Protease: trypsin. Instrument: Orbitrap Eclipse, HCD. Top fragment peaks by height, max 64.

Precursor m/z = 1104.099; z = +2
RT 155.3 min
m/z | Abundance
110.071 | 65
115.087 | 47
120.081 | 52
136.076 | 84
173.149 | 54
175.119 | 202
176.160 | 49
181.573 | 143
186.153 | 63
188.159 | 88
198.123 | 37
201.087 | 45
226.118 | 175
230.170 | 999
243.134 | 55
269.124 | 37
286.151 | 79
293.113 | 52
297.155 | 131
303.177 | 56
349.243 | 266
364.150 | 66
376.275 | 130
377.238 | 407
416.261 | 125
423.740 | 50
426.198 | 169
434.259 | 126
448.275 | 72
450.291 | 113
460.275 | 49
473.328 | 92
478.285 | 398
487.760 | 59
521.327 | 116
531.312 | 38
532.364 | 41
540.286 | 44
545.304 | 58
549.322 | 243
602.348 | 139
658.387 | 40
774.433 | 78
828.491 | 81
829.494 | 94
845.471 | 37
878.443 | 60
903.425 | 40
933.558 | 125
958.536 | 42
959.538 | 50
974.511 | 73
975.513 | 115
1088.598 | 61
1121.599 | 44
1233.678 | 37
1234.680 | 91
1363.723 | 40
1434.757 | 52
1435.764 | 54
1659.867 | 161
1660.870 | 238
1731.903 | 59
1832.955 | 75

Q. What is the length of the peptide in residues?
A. A total of 17 residues.

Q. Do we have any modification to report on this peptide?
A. Yes. Modification list: a TMT 6/10/11-plex tag on the N-terminus.

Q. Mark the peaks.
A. 120.081 (imm F) | 136.076 (imm Y) | 175.119 (y1) | 230.170 (tag ion) | 286.151 (y2-NH3) | 297.155 (APQ internal) | 303.177 (y2) | 349.243 (a1) | 364.150 (YEA internal) | 377.238 (b1) | 416.261 (y3) | 426.198 (PQAE internal) | 450.291 (a2) | 460.275 (b2-H2O) | 478.285 (b2) | 521.327 (a3) | 531.312 (b3-H2O) | 545.304 (y4) | 549.322 (b3) | 658.387 (y5) | 774.433 (b5) | 828.491 (y7) | 845.471 (b6) | 974.511 (b7) | 1233.678 (y10)

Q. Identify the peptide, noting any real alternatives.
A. [+229.1629]-FTAPQAELYEAVLEIQR
Probability: 99%

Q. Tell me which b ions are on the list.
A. b1, b2, b3, b5, b6 and b7.

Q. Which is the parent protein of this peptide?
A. Xaa-Pro aminopeptidase 3 (Xpnpep3, B7ZMP1), residues 353 to 369.

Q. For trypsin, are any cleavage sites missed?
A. Zero.